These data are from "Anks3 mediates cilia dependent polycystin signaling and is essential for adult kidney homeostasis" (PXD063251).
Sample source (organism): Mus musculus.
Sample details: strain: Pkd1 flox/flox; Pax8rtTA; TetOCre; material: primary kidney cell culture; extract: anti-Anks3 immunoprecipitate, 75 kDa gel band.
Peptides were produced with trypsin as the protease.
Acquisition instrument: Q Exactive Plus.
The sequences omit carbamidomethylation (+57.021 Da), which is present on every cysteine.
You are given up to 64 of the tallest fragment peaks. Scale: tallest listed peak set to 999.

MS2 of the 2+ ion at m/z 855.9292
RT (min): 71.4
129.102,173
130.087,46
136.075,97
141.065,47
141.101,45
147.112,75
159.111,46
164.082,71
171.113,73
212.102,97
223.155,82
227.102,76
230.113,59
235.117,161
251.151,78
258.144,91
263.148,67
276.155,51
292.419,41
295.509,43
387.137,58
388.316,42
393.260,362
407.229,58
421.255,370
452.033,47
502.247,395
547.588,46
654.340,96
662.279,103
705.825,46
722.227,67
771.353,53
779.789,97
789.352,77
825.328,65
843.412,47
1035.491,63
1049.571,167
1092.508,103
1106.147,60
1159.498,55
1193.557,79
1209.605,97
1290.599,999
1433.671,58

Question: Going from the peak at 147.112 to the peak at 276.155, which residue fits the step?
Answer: It works out to 129.043, which fits glutamate (E) (residue mass 129.043).

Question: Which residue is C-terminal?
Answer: K = lysine.

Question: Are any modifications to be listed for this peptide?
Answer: Nope.

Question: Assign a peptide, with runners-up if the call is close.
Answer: AVLHPTGPLYCPEEK
Match confidence: 99%

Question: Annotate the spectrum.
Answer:
147.112	y1 +K
276.155	y2 +E
502.247	y4 +PE
662.279	y5 +C
1035.491	y8 +PLY
1092.508	y9 +G
1193.557	y10 +T
1290.599	y11 +P
171.113	b2 +AV
421.255	b4 +LH
1049.571	b10
1209.605	b11 +C
129.102	y1-H2O
130.087	y1-NH3
258.144	y2-H2O
705.825	y12-NH3++
393.260	a4
223.155	internal LH-CO
227.102	internal PE
235.117	internal HP
251.151	internal LH
136.075	immonium Y

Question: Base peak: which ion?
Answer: Identity of m/z 1290.599: y11 - the last 11 residues (PTGPLYCPEEK), charge 1+.

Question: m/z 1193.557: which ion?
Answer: The annotation at m/z 1193.557 is y10, which stands for the last 10 residues (TGPLYCPEEK), charge 1+.

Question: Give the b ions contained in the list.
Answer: b2, b4, b10 and b11.

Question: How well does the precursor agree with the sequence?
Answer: The calculated m/z comes out at 855.9296, for an error of -0.5 ppm.